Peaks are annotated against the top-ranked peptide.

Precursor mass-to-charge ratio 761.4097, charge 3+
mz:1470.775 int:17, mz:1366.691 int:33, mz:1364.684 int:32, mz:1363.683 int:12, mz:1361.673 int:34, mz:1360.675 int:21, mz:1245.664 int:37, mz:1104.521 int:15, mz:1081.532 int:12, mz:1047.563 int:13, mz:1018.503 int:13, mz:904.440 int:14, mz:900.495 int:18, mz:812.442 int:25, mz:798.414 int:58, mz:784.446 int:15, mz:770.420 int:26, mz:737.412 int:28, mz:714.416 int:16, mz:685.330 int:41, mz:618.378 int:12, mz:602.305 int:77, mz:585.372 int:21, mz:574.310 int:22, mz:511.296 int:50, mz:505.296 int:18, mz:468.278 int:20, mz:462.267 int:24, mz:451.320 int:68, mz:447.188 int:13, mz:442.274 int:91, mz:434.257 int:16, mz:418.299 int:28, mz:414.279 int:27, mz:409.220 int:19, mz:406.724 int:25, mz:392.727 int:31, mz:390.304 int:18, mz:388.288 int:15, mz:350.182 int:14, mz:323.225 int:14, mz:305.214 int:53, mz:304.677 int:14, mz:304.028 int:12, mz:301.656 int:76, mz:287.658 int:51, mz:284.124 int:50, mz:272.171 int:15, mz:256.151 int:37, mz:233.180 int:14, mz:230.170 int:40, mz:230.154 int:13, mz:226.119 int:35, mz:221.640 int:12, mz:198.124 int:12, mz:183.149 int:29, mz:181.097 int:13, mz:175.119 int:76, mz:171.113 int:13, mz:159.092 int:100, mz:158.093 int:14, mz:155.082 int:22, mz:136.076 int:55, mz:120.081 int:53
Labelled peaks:
- 175.119: y_1+
- 272.171: y_2+
- 585.372: y_5+
- 714.416: y_6+
- 900.495: y_7+
- 1047.563: y_8+
- 1245.664: y_10+
- 1470.775: y_12+
- 442.274: b_1+
- 221.640: b_1++
- 602.305: b_2+
- 301.656: b_2++
- 350.182: b_3++
- 812.442: b_4+
- 406.724: b_4++
- 158.093: y_1-NH3+
- 414.279: a_1+
- 574.310: a_2+
- 784.446: a_4+
- 198.124: internal PQ-CO
- 226.119: internal PQ
- 120.081: Imm-F
- 159.092: Imm-W
- 305.214: tag ion
Candidate: [+304.2071]-HC[+57.0215]PLPQPTFWELVTPR - 99%
Molecular formula: C100[13C]7H161N25[15N]2O26S | Cleavages seen: 11 of 15 | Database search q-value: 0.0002 | Neutral mass: 2281.207 Da | Residues the ladder does not order: P5-Q6, P7-T8, L12-T14
Probably mixed in: [+304.2071]-YC[+57.0215]GLPGEYWLGNDK[+304.2071] (3+, m/z 760.73): y_1+ 451.320, b_3+ 685.330, y_4+ 737.412, b_4+ 798.414, b_7+ 1081.532

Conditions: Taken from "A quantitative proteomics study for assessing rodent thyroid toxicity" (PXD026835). The sample under study is from Rattus norvegicus. Sample conditions: strain: Wistar (RjHan:WI), male; material: liver; fraction: 1. The digesting enzyme was trypsin. Instrument used: Q Exactive HF. Fragmentation used: HCD.